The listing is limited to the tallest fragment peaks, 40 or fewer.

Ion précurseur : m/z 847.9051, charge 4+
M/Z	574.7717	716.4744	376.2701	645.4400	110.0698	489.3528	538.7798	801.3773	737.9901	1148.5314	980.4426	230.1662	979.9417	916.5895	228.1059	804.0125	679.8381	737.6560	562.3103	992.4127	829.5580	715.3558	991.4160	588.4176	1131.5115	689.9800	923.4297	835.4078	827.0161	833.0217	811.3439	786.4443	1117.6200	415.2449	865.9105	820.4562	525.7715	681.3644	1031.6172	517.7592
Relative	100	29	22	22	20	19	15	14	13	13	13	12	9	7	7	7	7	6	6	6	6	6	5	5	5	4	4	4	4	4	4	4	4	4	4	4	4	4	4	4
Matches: {"[TMT6plex]-NAFERGEDPLAGDQNDHDM[Oxidation]DSIAGVLK[TMT6plex]": "99%"}
PTMs: a TMT 6/10/11-plex tag on the N-terminus, oxidation on M19 and a TMT 6/10/11-plex tag on K27 | Explained intensity: 79% | Backbone bonds with an ion: 16 of 26 | From protein: SLIT-ROBO Rho GTPase-activating protein 2 (Srgap2, Q91Z67) | Position in protein: 540-566
Peak labels: 574.7717 = b8²⁺; 716.4744 = y5; 376.2701 = y1; 645.4400 = y4; 110.0698 = Imm-H; 489.3528 = y2; 801.3773 = b13²⁺; 737.9901 = b18³⁺ 13C; 1148.5314 = b8; 980.4426 = b16²⁺ 13C; 230.1662 = whole tag; 979.9417 = b16²⁺; 916.5895 = y7; 679.8381 = b10²⁺; 737.6560 = b18³⁺; 562.3103 = b3; 829.5580 = y6; 715.3558 = b11²⁺; 588.4176 = y3; 1131.5115 = b8-NH3; 415.2449 = b2; 1031.6172 = y8

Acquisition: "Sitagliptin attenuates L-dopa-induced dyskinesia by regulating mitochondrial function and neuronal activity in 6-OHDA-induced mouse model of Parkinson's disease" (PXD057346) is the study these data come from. The analysed material came from Mus musculus. Experimental condition: run type: fraction series; material: striatum; mixed conditions: vehicle + L-dopa and sitagliptin + L-dopa; fraction: fraction 07. Protease used: trypsin. Instrument and fragmentation method: Orbitrap Exploris 240, HCD.